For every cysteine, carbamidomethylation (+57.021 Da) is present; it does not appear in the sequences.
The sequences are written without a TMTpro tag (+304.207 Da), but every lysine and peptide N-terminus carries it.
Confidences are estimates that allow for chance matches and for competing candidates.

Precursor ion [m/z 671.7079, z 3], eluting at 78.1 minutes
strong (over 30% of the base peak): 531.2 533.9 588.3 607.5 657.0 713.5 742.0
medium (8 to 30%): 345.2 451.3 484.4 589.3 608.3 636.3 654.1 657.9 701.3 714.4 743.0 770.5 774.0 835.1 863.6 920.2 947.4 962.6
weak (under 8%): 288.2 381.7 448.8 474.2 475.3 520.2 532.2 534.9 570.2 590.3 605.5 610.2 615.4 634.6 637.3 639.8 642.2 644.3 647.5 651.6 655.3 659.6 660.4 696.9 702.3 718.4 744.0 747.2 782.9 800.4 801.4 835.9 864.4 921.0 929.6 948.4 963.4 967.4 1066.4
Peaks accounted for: 288.2 [y2], 345.2 [y3], 531.2 [y5], 588.3 [y6], 701.3 [y7], 800.4 [y8], 947.4 [y9], 636.3 [y13^2+], 967.4 [b8], 484.4 [b8^2+], 1066.4 [b9], 533.9 [b9^2+], 607.5 [b10^2+], 657.0 [b11^2+], 713.5 [b12^2+], 742.0 [b13^2+], 770.5 [b14^2+], 835.1 [b15^2+], 863.6 [b16^2+], 920.2 [b17^2+], 570.2 [y6-H2O], 532.2 [y5 M+1], 589.3 [y6 M+1], 702.3 [y7 M+1], 801.4 [y8 M+1], 948.4 [y9 M+1]
Top hit: GPPDAPGAVFVLGGEGLR
Confidence: 99%
Modifications: only the fixed ones
Precursor mass error: +0.2 ppm
Share of listed intensity explained: 75%
Bonds covered: 11 of 17
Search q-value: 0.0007
Neutral mass: 2012.102 Da
Peptide ends: one end was not made by the enzyme
Residues whose order the peaks leave open: G1-A5, P6-A8

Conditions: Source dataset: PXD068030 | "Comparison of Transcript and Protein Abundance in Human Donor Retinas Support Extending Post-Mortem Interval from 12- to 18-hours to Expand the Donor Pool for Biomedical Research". Species: Homo sapiens. Sample details: material: retina (macular punch inferior to fovea); mixed in multiplex: post-mortem interval 12 h and 18 h, 7 donors; fraction: high pH fraction 25% acetonitrile. Enzymatic digestion was performed using trypsin. Acquired on Orbitrap Eclipse with CID. The fragment scans are low resolution (about ±0.5 m/z).